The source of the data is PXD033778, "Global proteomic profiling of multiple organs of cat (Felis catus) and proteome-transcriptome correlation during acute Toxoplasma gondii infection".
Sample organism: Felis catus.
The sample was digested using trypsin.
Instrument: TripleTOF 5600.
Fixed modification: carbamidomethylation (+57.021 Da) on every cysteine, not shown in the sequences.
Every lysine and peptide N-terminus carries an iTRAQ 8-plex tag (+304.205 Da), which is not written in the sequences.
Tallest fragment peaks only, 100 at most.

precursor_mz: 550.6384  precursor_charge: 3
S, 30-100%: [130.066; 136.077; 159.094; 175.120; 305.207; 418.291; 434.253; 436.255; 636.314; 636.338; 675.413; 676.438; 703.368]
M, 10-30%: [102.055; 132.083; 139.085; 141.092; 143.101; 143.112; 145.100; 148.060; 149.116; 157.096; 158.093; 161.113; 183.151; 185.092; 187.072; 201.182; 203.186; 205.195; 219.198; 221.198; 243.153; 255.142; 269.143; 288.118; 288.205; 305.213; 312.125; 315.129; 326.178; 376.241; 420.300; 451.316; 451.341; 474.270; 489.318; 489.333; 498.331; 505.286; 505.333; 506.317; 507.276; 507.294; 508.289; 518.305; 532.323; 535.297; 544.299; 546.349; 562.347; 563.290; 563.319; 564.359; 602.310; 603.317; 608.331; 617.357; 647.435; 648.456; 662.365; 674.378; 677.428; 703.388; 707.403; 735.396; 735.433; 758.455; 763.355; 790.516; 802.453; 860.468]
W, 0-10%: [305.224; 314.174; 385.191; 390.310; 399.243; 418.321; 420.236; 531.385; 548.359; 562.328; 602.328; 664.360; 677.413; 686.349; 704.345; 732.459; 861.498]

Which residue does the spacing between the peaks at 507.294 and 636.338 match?
It works out to 129.044, which fits glutamate (E) (residue mass 129.043).

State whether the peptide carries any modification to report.
No modifications to list.

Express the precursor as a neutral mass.
With 1.00728 as the proton mass, (m/z − 1.00728) × 3 = 1648.893 Da.

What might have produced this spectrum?
MAEVLVTGEQLR
Chance of being right: 99%

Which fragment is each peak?
m/z 102.055: immonium E
m/z 158.093: y1-NH3+
m/z 175.120: y1+
m/z 288.205: y2+
m/z 305.213: whole tag
m/z 399.243: y3-NH3+
m/z 436.255: b1+
m/z 507.294: b2+
m/z 563.319: y10-H2O++
m/z 602.328: y5+
m/z 608.331: a3+
m/z 636.338: b3+
m/z 686.349: y6-NH3+
m/z 703.368: y6+
m/z 735.396: b4+
m/z 802.453: y7+

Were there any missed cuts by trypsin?
Zero.

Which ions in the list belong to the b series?
b1, b2, b3 and b4.

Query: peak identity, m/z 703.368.
m/z 703.368 is labelled y6+, which refers to the last 6 residues (TGEQLR), charge 1+.

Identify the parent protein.
DEP domain-containing protein (DEPTOR, A0ABI7XY19), residues 32 to 43.